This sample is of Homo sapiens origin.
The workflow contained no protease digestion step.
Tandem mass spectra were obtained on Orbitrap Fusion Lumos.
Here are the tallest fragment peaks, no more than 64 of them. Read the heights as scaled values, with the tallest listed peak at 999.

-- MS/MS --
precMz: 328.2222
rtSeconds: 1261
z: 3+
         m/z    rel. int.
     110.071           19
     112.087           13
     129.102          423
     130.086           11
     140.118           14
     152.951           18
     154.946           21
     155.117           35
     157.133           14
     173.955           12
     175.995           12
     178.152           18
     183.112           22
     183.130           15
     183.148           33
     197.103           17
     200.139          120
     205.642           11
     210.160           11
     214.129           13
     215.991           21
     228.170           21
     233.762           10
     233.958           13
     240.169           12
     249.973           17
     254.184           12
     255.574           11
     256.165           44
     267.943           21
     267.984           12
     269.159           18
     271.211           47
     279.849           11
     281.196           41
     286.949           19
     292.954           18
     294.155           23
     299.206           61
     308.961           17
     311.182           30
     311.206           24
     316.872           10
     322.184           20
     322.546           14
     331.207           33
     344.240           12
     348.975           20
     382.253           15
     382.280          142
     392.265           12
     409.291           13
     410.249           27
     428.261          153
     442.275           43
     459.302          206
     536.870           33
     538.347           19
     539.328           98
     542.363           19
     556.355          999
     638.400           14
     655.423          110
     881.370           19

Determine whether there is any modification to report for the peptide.
No modifications to list.

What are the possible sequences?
{"KAKVPGRVK": 0.99}

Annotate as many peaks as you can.
y4 (459.30), y5 (556.36), y6 (655.42), y7++ (392.27), b2 (200.14), y1-H2O (129.10), y1-NH3 (130.09), y2-H2O (228.17), y4-NH3 (442.28), y5-NH3 (539.33), y6-NH3 (638.40), b2-NH3 (183.11), b3-NH3 (311.21), b4-H2O (409.29), b4-NH3++ (205.64), precursor-NH3+++ (322.55), internal GR (214.13), internal AKV (299.21), internal PGR (311.18), internal VPGR (410.25), R-NH3 immonium (112.09)

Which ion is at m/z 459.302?
The m/z 459.302 peak is y4, meaning the last 4 residues (GRVK), charge 1+.

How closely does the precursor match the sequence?
Calculation gives m/z 328.2222, hence an error of 0.0 ppm.